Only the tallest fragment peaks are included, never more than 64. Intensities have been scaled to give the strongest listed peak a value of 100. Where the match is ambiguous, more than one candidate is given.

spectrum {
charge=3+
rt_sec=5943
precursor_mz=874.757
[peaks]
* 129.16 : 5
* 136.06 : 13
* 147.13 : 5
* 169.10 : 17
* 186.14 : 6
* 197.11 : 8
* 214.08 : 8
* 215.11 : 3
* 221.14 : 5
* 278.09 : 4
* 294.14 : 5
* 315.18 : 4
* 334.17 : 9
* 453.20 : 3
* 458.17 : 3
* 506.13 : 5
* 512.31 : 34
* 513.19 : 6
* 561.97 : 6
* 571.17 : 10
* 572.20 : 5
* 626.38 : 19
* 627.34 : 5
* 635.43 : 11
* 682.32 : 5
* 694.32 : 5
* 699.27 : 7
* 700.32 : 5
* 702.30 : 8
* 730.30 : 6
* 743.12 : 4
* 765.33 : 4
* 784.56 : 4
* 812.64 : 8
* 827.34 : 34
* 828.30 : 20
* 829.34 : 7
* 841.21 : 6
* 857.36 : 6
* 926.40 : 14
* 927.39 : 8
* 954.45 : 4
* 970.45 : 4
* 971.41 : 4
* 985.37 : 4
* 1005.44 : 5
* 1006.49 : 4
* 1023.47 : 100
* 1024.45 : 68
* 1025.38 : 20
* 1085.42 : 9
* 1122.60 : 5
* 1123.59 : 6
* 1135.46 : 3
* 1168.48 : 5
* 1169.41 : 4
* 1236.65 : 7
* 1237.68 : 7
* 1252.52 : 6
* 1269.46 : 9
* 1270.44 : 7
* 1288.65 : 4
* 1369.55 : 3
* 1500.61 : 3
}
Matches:
* YGLMDNYLDTTVNVPVGAQGGYFK (0.99)
Elemental formula: C119H176N28O37S
Explained intensity: 62%
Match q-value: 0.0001
Measured neutral mass: 2621.249 Da
Residues the ladder does not order: Y1-G2, M4-N6, T10-V12, G17-A18, G20-Y22
Labelled peaks: y10 1023.47, y10 M+1 1024.45, y10²⁺ 512.31, y8 827.34, y8 M+1 828.30, y9 926.40, Imm-Y 136.06, y5 571.17, b9 1085.42, b3 334.17, b11-H2O 1269.46, y9 M+1 927.39, y12 1236.65, y6 699.27, b7 857.36, y11 1122.60, y6-NH3 682.32, y1 147.13, b2 221.14, b6 694.32, y2 294.14, y10-H2O 1005.44, b10-H2O 1168.48, b8 970.45, b13 1500.61, b12-NH3 1369.55

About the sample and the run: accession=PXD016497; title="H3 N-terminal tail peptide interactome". The analysed material came from Xenopus laevis. Sample conditions: material: egg extract; extract: biotinylated H3.3 N-terminal tail peptide pull-down, streptavidin beads. Proteins were subjected to digestion with trypsin. Instrument: Orbitrap Fusion (fragmentation by HCD). Low-resolution MS/MS; allow 0.5 m/z on fragment masses.